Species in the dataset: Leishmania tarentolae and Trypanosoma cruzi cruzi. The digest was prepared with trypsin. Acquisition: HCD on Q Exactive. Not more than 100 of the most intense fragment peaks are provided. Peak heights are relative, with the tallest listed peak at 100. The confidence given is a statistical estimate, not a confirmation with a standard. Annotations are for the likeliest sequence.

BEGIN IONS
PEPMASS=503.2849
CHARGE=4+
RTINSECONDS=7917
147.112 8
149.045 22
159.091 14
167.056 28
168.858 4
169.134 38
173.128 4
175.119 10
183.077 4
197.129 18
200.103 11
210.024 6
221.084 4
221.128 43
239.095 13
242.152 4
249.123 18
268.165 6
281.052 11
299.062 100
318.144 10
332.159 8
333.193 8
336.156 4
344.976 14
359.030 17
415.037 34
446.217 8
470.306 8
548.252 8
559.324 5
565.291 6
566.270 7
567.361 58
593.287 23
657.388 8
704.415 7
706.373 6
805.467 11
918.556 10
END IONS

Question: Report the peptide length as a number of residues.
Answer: Its length is 18 residues.

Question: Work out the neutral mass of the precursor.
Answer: Result 2009.110 Da; calc: (m/z − 1.00728) × 4.

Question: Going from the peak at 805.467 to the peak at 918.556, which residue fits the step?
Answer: The observed gap, 113.089, agrees with the residue mass of leucine or isoleucine (L/I), 113.084.

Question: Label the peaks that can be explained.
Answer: 175.119 y(1)+ +R | 470.306 y(4)+ +PVV | 567.361 y(5)+ +P | 704.415 y(6)+ +H | 805.467 y(7)+ +T | 918.556 y(8)+ +L | 559.324 y(10)++ +AQ | 657.388 y(12)++ +PV | 249.123 b(2)+ +TF | 332.159 b(3)-H2O+ | 221.128 a(2)+ | 268.165 internal PVA | 318.144 internal TFS-H2O | 336.156 internal TFS

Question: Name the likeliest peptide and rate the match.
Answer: TFTFSIPVAQLTHPPVVR
Match confidence: 99%
Lower-ranked matches: -